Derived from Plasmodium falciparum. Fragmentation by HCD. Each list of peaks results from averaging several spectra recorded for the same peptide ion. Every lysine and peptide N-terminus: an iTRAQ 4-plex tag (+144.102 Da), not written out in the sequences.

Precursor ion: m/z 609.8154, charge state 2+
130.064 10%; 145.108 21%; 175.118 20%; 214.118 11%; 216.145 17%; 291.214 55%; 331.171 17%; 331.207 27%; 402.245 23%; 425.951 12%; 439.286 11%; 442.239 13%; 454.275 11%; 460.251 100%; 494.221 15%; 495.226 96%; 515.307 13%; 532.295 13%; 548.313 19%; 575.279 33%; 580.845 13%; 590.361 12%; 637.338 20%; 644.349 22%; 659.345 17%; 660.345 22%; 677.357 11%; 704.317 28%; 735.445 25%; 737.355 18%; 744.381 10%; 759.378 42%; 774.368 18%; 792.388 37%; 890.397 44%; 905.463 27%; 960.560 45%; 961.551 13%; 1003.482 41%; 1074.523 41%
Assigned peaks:
| m/z | ion |
|---|---|
| 175.118 | y_1 +R |
| 331.207 | y_3 +GV |
| 460.251 | y_4 +E |
| 575.279 | y_5 +D |
| 704.317 | y_6 +E |
| 890.397 | y_7 +W |
| 1003.482 | y_8 +L |
| 216.145 | b_1 +A |
| 515.307 | b_3 +LW |
| 644.349 | b_4 +E |
| 759.378 | b_5 +D |
| 442.239 | y_4-H2O |
| 145.108 | intact tag |
Best match: ALWEDEGVR (confidence 99%)
Modified residues: only the fixed ones | Formula: C51[13C]3H83N14[15N]O17 | Intensity explained: 40% | Bonds covered: 7 of 8